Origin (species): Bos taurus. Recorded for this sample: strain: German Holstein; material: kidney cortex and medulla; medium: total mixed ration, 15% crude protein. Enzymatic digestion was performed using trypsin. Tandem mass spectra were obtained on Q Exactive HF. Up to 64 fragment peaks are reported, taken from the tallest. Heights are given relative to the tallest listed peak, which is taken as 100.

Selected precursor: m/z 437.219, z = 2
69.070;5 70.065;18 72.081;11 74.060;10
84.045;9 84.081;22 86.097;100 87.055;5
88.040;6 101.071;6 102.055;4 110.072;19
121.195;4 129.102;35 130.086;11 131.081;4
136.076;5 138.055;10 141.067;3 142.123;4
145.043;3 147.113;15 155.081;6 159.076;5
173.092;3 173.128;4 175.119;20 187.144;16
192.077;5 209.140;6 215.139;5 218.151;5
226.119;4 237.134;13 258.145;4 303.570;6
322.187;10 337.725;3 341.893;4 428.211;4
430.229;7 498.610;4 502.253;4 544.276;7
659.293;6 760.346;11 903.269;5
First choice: ITDNPEGK
Assignment confidence: 99%
Formula: C36H60N10O15; Theoretical neutral mass: 872.4240 Da; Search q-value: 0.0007; Protein match: FYN-binding protein 1 (FYB1, A0AAA9SAB5); Residues: 605-612; Order taken from the database: P5-G7
Ions assigned:
- 86.097: Imm-L/I
- 129.102: y1-H2O
- 84.081: Imm-K-NH3
- 70.065: Imm-P
- 187.144: a2
- 147.113: y1
- 130.086: y1-NH3
- 760.346: y7
- 74.060: Imm-T
- 84.045: Imm-E-H2O
- 430.229: y4
- 544.276: y5
- 88.040: Imm-D
- 659.293: y6
- 215.139: b2
- 87.055: Imm-N
- 428.211: precursor-H2O²⁺
- 102.055: Imm-E